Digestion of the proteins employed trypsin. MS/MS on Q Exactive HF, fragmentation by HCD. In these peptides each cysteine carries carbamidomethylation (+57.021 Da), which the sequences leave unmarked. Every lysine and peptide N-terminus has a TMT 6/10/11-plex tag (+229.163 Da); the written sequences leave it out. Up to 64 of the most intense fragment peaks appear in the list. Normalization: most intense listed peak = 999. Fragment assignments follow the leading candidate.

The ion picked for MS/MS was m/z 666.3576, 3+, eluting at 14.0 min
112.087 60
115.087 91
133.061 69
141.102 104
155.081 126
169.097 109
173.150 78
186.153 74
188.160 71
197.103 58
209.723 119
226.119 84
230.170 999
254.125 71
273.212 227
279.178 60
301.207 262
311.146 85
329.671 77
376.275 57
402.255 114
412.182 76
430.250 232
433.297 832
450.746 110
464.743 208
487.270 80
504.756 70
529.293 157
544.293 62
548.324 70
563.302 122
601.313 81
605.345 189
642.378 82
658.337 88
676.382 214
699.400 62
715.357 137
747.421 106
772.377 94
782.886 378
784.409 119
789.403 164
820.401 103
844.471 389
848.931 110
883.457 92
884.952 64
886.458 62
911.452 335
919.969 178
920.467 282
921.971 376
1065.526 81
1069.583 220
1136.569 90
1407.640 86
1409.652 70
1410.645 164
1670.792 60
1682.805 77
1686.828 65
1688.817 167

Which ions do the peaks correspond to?
376.275 (y1 +K); 433.297 (y2 +G); 548.324 (y3 +D); 605.345 (y4 +G); 676.382 (y5 +A); 747.421 (y6 +A); 844.471 (y7 +P); 1069.583 (y10 +PGA); 784.409 (y17²⁺); 848.931 (y18²⁺ +E); 301.207 (b1 +A); 430.250 (b2 +E); 487.270 (b3 +G); 544.293 (b4 +G); 601.313 (b5 +G); 658.337 (b6 +G); 715.357 (b7 +G); 772.377 (b8 +G); 464.743 (b9²⁺ +R); 782.886 (b17²⁺); 911.452 (b9-NH3); 504.756 (b10-NH3²⁺); 1065.526 (b11-NH3); 1136.569 (b12-NH3); 273.212 (a1); 402.255 (a2); 141.102 (internal AP-CO); 155.081 (internal PG); 169.097 (internal AP); 226.119 (internal PGA); 412.182 (internal PAAGD); 112.087 (imm(R-NH3)); 230.170 (whole tag)

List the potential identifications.
AEGGGGGGRPGAPAAGDGK (prob. 0.99)

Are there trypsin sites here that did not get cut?
No.